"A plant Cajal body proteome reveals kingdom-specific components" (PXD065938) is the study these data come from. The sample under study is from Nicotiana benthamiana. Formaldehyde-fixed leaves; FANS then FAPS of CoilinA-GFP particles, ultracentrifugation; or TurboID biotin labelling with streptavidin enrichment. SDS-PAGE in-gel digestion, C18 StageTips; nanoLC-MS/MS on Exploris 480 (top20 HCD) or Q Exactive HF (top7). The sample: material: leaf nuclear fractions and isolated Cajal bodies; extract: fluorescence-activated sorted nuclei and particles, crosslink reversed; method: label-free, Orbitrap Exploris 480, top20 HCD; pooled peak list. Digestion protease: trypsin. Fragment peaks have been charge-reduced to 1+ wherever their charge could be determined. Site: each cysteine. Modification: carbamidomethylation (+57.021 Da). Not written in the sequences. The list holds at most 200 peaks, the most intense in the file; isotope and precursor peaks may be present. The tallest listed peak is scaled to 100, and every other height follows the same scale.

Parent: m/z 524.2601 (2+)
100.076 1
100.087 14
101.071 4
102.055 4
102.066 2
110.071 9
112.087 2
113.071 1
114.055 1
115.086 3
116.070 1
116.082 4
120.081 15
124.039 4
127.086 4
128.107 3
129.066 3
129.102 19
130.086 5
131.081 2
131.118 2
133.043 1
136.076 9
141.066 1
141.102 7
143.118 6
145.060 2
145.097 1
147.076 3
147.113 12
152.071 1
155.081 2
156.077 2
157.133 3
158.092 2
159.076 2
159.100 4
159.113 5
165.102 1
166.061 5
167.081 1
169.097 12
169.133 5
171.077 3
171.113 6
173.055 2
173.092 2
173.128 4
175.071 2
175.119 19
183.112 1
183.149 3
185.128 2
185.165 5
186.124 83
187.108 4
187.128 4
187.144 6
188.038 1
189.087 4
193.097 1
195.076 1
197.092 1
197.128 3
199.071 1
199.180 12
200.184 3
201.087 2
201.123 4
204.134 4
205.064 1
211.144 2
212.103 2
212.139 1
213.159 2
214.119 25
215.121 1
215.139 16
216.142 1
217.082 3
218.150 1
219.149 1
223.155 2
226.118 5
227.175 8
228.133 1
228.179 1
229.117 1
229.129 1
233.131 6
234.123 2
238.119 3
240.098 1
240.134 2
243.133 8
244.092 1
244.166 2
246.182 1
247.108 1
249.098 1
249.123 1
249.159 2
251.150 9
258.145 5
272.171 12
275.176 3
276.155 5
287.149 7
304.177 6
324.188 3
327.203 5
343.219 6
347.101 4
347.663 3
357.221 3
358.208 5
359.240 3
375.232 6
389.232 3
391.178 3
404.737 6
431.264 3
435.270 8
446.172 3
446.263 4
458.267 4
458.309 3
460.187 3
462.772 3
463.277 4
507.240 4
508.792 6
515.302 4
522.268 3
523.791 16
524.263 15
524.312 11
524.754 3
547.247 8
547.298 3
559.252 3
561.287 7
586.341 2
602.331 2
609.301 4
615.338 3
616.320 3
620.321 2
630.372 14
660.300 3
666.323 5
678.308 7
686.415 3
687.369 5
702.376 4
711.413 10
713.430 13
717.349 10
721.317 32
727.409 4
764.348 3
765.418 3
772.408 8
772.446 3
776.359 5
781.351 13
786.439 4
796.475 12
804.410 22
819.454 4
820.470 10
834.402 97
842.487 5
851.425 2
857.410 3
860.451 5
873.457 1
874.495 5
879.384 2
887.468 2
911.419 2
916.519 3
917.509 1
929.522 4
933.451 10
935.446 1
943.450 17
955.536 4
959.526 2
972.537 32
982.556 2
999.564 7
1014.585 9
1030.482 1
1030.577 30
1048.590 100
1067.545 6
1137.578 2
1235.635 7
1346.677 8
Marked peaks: y1 +K (147.113); y2 +E (276.155); y4 +AV (446.263); y5 +D (561.287); y6 +C (721.317); y7 +L (834.402); b2 +NV (214.119); b3 +L (327.203); y1-H2O (129.102); y1-NH3 (130.086); y2-H2O (258.145); b2-NH3 (197.092); a2 (186.124); precursor^2 (524.263); internal CDA (347.101); internal CDAV (446.172); internal LCDA (460.187); imm(E) (102.055); imm(C(cam)) (133.043); a2 isotope (187.128); b2 isotope (215.121)
Candidate peptides:
  NVLCDAVEK - near certain
PTMs: only the fixed ones
Calculated mass: 1046.5066 Da
Bonds covered: 6 of 8
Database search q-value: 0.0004